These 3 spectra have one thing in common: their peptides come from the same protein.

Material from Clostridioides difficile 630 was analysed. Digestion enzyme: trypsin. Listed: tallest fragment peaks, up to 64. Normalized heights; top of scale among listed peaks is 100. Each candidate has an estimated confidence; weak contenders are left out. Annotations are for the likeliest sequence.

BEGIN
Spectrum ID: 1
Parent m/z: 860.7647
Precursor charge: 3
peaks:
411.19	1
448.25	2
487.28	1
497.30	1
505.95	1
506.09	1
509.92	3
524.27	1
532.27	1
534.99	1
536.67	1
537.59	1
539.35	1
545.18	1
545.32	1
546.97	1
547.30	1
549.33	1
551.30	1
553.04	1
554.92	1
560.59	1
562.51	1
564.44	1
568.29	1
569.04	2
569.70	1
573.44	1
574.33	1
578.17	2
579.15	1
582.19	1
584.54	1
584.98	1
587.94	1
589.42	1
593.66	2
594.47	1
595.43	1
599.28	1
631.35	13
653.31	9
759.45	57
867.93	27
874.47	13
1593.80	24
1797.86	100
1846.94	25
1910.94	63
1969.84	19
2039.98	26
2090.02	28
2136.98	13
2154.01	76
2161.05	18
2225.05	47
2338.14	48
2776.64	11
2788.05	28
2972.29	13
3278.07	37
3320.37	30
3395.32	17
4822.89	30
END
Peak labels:
  574.33 y5
  631.35 y6 +G
  759.45 y7 +K
  874.47 y8 +D
  551.30 y10²⁺ +QV
  1593.80 y14
  1797.86 y16 +GM[Oxidation]
  1910.94 y17 +L
  2039.98 y18 +E
  2154.01 y19 +N
  2225.05 y20 +A
  2338.14 y21 +I
  1846.94 y17-CH4SO
  2090.02 y19-CH4SO
  2136.98 y19-NH3
  2161.05 y20-CH4SO
  524.27 b5-NH3
  653.31 b6-NH3
Best match: LEIANELGM[Oxidation]SNYQQVDKGNLTAR (confidence 99%)

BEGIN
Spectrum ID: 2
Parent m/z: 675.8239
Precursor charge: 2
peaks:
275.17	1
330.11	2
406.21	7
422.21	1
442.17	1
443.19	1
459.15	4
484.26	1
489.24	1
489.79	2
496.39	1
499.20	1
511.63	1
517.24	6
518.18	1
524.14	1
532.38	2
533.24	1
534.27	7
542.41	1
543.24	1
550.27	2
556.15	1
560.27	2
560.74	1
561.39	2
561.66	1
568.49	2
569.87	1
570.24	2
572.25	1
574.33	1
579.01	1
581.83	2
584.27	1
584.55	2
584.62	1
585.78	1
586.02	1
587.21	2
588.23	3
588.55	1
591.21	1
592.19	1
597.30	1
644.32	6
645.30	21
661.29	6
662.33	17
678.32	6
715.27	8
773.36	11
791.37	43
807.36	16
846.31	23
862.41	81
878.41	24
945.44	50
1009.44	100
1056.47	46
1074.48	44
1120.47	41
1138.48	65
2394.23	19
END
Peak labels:
  275.17 y3 +AGK
  406.21 y4 +M
  534.27 y5 +Q
  662.33 y6 +Q
  791.37 y7 +E
  862.41 y8 +A
  1009.44 y9 +M[Oxidation]
  1138.48 y10 +E
  489.24 b4
  560.27 b5 +A
  517.24 y5-NH3
  645.30 y6-NH3
  773.36 y7-H2O
  945.44 y9-CH4SO
  1074.48 y10-CH4SO
  1120.47 y10-H2O
  560.74 y10-H2O²⁺
Best match: LVEM[Oxidation]AEQQMAGK (confidence 99%)

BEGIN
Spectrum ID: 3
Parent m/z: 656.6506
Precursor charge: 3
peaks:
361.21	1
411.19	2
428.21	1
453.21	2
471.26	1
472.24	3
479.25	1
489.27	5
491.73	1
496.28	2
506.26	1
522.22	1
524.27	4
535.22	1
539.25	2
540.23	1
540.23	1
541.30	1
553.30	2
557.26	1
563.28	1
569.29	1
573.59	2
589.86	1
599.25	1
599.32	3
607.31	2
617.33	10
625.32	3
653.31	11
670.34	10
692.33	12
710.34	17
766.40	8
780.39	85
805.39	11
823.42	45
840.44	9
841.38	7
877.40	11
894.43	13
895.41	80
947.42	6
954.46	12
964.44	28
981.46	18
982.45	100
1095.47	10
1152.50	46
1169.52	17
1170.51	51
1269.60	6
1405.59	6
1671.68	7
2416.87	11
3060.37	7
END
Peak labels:
  361.21 y3 +VDK
  489.27 y4 +Q
  617.33 y5 +Q
  780.39 y6 +Y
  894.43 y7 +N
  981.46 y8 +S
  541.30 b5
  670.34 b6 +E
  840.44 b8 +LG
  471.26 y4-H2O
  472.24 y4-NH3
  599.32 y5-H2O
  877.40 y7-NH3
  964.44 y8-NH3
  524.27 b5-NH3
  653.31 b6-NH3
  766.40 b7-NH3
  823.42 b8-NH3
  428.21 internal EIAN
Best match: LEIANELGM[Oxidation]SNYQQVDK (confidence 99%)

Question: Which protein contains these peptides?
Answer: Small, acid-soluble spore protein alpha (sspA, Q183C2).

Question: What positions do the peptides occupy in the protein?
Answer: LEIANELGMSNYQQVDK (24-40), LEIANELGMSNYQQVDKGNLTAR (24-46), LVEMAEQQMAGK (59-70).

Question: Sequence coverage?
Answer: They account for 35 of the protein's 73 residues (48%).